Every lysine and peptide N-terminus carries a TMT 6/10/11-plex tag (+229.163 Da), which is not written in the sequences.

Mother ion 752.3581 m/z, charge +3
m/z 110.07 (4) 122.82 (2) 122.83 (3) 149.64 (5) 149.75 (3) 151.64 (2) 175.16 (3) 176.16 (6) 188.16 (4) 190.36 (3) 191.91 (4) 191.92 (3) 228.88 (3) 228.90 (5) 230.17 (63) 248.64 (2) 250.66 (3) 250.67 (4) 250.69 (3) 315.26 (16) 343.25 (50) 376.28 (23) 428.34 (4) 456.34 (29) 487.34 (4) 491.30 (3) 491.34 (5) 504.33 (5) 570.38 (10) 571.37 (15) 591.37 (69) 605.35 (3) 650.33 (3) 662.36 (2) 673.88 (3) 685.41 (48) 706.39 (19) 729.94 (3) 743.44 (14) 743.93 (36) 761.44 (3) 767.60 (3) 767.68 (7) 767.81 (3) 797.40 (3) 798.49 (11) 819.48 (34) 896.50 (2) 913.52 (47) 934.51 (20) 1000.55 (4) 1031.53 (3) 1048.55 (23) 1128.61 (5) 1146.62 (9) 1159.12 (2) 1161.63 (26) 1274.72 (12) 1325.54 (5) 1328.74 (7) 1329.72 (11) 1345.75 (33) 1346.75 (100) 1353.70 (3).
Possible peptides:
#1 DIFGEDTQADHFYNTPR (prob. 0.80)
#2 IDFGEDTQADHFYNTPR (prob. 0.05)
The peaks leave doubt about the order of one residue pair.
Fragment assignments, taking the likeliest candidate: 110.07 imm(H) | 230.17 cleaved tag | 605.35 b(3) | 650.33 y(5) | 662.36 b(4) | 797.40 y(6)
Likely also present: LLNDIDSQK/2 at m/z 752.44, with 376.28 y(1) | 456.34 b(2) | 504.33 y(2) | 570.38 b(3) | 591.37 y(3) | 685.41 b(4) | 706.39 y(4) | 798.49 b(5) | 819.48 y(5) | 913.52 b(6) | 934.51 y(6) | 1000.55 b(7) | 1048.55 y(7) | 1128.61 b(8) | 1161.63 y(8)

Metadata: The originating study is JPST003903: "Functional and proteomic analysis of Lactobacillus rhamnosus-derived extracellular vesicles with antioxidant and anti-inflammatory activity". Sampled organism(s): Lacticaseibacillus rhamnosus. Conditions of this sample: strain: BS-Pro-8 (KCTC 15876BP); material: bacterial vesicles (extracellular vesicles and cell-derived vesicles, pooled); method: TMT 6-plex, nano-LC C18, Orbitrap Exploris 480; tmt channels: extracellular vesicles and cell-derived vesicles. Protease: trypsin. Fragmentation used: HCD.